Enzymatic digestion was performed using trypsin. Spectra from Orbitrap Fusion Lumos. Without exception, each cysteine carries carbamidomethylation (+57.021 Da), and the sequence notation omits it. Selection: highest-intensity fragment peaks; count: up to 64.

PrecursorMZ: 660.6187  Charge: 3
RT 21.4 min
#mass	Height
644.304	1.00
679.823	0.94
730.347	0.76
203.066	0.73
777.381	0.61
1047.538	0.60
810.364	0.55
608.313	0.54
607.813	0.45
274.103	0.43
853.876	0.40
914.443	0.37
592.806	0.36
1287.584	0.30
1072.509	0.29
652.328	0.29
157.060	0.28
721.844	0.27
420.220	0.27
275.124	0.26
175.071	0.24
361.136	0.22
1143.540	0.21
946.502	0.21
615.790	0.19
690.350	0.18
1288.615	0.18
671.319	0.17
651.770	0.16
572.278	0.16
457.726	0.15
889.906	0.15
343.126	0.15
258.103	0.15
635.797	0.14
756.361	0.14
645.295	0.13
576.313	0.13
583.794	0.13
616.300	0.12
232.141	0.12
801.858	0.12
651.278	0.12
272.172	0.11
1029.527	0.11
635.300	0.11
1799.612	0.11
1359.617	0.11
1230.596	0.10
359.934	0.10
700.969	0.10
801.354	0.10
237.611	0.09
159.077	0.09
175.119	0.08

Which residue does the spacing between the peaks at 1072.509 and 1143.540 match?
A difference of 71.031 is observed; it matches alanine (A), residue mass 71.037.

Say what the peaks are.
internal AS 159.08; a_2 175.07; y_1 175.12; b_2 203.07; y_2 232.14; b_3 274.10; b_4-H2O 343.13; b_4 361.14; y_4 420.22; y_9^2+ 457.73; y_12^2+ 572.28; y_6 576.31; y_13^2+ 615.79; y_14-H2O^2+ 635.30; y_14-NH3^2+ 635.80; y_14^2+ 644.30; y_15-NH3^2+ 671.32; y_15^2+ 679.82; y_7 690.35; y_16-NH3^2+ 721.84; y_16^2+ 730.35; y_8 777.38; y_17-H2O^2+ 801.35; y_17-NH3^2+ 801.86; y_17^2+ 810.36; y_18^2+ 853.88; y_9 914.44; y_11 1072.51; y_12 1143.54; y_13 1230.60; y_14 1287.58

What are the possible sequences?
SDASCTAGSAGTHSNGVSTGR
Reliability: 99%
Alternative assignments: none

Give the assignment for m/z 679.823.
m/z 679.823 is y_15^2+: the last 15 residues (AGSAGTHSNGVSTGR), charge 2+.